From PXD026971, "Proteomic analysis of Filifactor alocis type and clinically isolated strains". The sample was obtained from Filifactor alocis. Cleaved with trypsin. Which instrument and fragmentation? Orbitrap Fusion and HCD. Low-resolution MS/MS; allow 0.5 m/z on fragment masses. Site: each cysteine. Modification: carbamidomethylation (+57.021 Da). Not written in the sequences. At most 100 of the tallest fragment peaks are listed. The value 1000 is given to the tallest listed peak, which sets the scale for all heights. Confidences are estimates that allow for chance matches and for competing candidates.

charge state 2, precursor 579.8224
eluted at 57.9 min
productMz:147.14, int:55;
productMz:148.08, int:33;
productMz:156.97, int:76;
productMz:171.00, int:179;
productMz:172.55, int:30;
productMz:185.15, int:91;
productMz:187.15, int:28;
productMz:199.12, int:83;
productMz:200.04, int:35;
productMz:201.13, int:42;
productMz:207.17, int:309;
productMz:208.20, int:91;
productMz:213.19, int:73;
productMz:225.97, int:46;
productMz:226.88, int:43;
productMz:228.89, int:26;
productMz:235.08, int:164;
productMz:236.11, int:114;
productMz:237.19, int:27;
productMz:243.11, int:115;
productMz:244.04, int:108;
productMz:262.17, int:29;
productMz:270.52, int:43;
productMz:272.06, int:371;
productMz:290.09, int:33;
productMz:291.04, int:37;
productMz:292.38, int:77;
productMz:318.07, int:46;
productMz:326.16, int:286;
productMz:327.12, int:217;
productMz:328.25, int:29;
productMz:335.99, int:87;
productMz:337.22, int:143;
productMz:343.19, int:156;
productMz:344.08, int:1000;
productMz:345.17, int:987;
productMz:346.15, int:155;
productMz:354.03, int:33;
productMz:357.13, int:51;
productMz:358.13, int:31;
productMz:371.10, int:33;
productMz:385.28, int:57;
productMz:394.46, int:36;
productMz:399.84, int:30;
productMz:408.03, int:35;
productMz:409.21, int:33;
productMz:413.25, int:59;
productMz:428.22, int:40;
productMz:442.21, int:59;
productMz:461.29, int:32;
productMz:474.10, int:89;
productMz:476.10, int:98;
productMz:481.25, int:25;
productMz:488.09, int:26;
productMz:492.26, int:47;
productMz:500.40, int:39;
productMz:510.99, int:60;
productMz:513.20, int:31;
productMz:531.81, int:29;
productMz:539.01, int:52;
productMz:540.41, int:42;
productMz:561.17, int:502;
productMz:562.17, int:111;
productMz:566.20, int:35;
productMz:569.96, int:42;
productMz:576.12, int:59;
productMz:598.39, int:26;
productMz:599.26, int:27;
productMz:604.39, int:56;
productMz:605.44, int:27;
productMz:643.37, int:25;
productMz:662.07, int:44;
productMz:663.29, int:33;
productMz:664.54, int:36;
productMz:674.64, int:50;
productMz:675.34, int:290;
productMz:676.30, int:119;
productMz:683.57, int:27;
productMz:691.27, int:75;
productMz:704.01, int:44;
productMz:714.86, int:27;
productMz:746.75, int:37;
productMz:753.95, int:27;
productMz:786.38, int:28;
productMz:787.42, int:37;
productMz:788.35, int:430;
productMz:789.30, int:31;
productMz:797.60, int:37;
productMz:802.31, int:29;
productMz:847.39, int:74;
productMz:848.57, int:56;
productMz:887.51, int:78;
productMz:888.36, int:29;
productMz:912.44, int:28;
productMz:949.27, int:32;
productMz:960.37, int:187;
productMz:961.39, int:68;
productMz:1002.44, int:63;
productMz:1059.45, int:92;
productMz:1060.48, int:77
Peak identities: 147.14 y1 | 156.97 b2 | 272.06 b3 | 343.19 y3-18 or a4 | 371.10 b4 | 476.10 y4 | 675.34 y6 | 676.30 y6 isotope | 788.35 y7 | 789.30 y7 isotope | 887.51 y8 | 888.36 y8 isotope | 1002.44 y9 | 1059.45 y10 | 1060.48 y10 isotope
Proposed peptide: VGDVLAQDLTK
Chance of being right: 99%
Other candidates: nothing close
Modified residues: none
Molecular formula: C50H87N13O18
Mass error: +0.9 ppm
Intensity explained: 21%
Bonds covered: 7 of 10
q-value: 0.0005
Protein: DUF4261 domain-containing protein (HMPREF0389_01427, D6GTI9)
Measured neutral mass: 1157.630 Da
Stretches of unproven order: A6-Q7, D8-T10